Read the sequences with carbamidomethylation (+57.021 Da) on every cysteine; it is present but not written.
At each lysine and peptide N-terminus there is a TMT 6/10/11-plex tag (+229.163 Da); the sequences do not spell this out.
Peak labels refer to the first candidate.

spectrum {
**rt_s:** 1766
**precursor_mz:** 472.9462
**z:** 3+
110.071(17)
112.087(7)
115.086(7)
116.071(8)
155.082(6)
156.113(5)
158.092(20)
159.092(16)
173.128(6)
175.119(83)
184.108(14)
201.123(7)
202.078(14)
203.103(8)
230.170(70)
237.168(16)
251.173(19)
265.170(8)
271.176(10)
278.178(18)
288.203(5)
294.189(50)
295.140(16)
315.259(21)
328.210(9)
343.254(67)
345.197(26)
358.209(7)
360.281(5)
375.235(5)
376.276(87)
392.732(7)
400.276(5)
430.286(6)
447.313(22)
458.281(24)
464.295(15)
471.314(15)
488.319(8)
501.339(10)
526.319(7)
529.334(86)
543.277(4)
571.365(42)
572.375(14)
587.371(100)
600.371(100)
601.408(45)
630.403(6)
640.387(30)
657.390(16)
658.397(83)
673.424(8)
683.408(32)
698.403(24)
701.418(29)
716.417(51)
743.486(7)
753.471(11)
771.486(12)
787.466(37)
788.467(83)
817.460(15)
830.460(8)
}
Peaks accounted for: 376.276 -> y1, 447.313 -> y2, 587.371 -> y4, 294.189 -> y4(2+), 716.417 -> y5, 817.460 -> y6, 343.254 -> b1, 529.334 -> b2, 600.371 -> b3, 701.418 -> b4, 830.460 -> b5, 430.286 -> y2-17, 698.403 -> y5-18, 683.408 -> b4-18, 315.259 -> a1, 501.339 -> a2, 572.375 -> a3, 673.424 -> a4, 155.082 -> T[Dehydrated]A internal, 159.092 -> W immonium, 230.170 -> tag ion
Top hit: IWATEGT[Dehydrated]AK
How sure: 0.90
Mods: dehydration on T7
Elemental formula: C60[13C]8H107N13[15N]2O17
Calculated monoisotopic mass: 1415.8178 Da
Precursor mass error: -0.8 ppm
Matched intensity: 51%
Neutral mass: 1415.817 Da
Order taken from the database: G6-T7

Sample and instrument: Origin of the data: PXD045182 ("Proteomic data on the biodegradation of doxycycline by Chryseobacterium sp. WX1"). Sample source (organism): Chryseobacterium sp. P567. Digestion was done with trypsin. Which instrument and fragmentation? Orbitrap Exploris 480 and HCD.